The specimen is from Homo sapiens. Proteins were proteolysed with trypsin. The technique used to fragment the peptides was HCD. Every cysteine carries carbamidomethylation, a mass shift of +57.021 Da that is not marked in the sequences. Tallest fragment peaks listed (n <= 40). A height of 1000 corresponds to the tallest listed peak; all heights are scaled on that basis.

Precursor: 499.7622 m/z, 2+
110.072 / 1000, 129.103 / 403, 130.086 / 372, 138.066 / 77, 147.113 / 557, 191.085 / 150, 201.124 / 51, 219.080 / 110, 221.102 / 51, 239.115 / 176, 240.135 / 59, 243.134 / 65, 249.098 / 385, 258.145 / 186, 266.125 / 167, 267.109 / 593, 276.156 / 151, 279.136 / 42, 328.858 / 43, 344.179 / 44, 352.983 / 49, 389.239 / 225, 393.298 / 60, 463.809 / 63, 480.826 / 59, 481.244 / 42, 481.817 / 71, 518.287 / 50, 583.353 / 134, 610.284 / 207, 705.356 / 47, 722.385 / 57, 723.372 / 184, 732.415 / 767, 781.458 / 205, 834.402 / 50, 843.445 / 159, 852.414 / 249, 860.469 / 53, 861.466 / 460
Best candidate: HQ(deam)TLELEK
Estimated confidence: highly likely, 95%
Alternatives: HETLELEK (less likely, 5%)
Formula: C43H71N11O16; Monoisotopic mass: 997.5080 Da; Explained intensity: 81%; Bonds covered: 6 of 7; Neutral mass: 997.510 Da
Fragment ions for the first candidate:
110.072,H immonium
732.415,y6
267.109,b2
147.113,y1
861.466,y7
129.103,y1-H2O
249.098,b2-H2O
130.086,y1-NH3
852.414,b7
389.239,y3
610.284,b5
258.145,y2-H2O
723.372,b6
239.115,a2
843.445,y7-H2O
276.156,y2
243.134,int LE
518.287,y4
834.402,b7-H2O
705.356,b6-H2O
344.179,int Q(deam)TL
481.244,b4